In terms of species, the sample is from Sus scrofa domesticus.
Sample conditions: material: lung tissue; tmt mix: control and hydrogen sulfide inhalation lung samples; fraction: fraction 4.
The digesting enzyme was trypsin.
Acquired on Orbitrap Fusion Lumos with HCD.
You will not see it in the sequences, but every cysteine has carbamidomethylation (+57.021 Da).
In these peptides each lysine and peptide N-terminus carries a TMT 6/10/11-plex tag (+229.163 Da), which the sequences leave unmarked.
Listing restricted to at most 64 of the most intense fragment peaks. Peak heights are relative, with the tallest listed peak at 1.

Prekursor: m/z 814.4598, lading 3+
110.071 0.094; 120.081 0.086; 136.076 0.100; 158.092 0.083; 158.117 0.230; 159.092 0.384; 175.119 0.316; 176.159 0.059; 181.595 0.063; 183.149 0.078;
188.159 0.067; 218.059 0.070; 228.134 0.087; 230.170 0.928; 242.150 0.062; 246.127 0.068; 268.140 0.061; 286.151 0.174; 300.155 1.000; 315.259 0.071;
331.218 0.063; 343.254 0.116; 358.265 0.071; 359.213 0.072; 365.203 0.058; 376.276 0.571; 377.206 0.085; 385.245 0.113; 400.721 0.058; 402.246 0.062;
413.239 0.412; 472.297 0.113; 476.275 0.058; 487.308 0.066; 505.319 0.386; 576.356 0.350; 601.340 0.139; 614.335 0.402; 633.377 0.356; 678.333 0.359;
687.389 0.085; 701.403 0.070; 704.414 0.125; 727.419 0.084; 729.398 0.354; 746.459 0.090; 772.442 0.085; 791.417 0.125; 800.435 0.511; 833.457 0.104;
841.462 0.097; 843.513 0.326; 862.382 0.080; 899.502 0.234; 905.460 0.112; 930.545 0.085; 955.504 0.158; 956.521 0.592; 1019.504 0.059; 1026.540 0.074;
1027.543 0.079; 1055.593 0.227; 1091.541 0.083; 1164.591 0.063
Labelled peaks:
| m/z | ion |
|---|---|
| 376.276 | y1 |
| 505.319 | y2 |
| 576.356 | y3 |
| 633.377 | y4 |
| 746.459 | y5 |
| 843.513 | y6 |
| 930.545 | y7 |
| 343.254 | b1 |
| 472.297 | b2 |
| 601.340 | b3 |
| 729.398 | b4 |
| 800.435 | b5 |
| 899.502 | b6 |
| 956.521 | b7 |
| 1055.593 | b8 |
| 358.265 | y1-H2O |
| 487.308 | y2-H2O |
| 315.259 | a1 |
| 701.403 | a4 |
| 772.442 | a5 |
| 228.134 | int AVG |
| 242.150 | int LGA |
| 230.170 | intact tag |
Best hit: LEEQAVGVIQNTSPLGAEK
How sure: 0.99
Modified residues: only the fixed ones
Chemical formula: C101[13C]8H183N25[15N]2O35
Calculated mass: 2440.3579 Da
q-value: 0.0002
Likely co-fragmented peptide: M(ox)VSDINNAWGCLEQAEK (3+), giving b2 476.275, b4 678.333, y4 704.414, b5 791.417, y5 833.457, b6 905.460, b7 1019.504